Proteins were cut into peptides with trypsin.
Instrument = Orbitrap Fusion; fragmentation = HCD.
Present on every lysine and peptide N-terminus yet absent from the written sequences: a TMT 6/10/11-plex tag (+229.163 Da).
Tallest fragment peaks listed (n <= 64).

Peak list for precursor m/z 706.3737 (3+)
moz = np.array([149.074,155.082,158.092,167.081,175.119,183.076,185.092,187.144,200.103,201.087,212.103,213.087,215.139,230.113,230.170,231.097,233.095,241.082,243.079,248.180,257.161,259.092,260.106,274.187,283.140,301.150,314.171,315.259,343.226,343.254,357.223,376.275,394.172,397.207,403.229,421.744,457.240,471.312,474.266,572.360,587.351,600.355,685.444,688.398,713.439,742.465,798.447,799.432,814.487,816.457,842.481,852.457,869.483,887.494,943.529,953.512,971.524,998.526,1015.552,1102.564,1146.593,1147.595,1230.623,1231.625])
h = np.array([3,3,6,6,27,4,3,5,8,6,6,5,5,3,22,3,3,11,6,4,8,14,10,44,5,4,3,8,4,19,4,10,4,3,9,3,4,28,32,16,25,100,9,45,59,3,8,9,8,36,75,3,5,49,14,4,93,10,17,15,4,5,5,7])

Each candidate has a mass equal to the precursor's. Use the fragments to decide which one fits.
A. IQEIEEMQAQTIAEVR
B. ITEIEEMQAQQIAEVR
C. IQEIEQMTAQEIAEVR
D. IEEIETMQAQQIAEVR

A, sequence IQEIEEMQAQTIAEVR.

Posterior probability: 99%
What each peak is: {"600.355": "b3", "971.524": "b6", "842.481": "b5", "713.439": "b4", "887.494": "y8", "688.398": "y6", "274.187": "y2", "816.457": "y7", "474.266": "y4", "471.312": "b2", "175.119": "y1", "587.351": "y5", "230.170": "whole tag", "343.254": "b1", "1015.552": "y9", "572.360": "a3", "1102.564": "b7", "259.092": "internal EE", "943.529": "a6", "241.082": "internal EE-H2O", "260.106": "internal MQ", "998.526": "y9-NH3", "685.444": "a4", "403.229": "y3", "799.432": "y7-NH3", "257.161": "y2-NH3", "200.103": "internal QA", "814.487": "a5", "798.447": "y7-H2O", "315.259": "a1", "1231.625": "b8+i", "212.103": "internal QT-H2O", "201.087": "internal AE", "158.092": "y1-NH3", "215.139": "internal TI", "283.140": "internal AQT-H2O", "869.483": "y8-H2O", "1230.623": "b8", "1147.595": "y10+i", "187.144": "internal TI-CO", "457.240": "y4-NH3", "183.076": "internal AE-H2O", "301.150": "internal AQT", "1146.593": "y10", "953.512": "b6-H2O", "230.113": "internal QT", "231.097": "internal EE-CO", "314.171": "internal IAE"}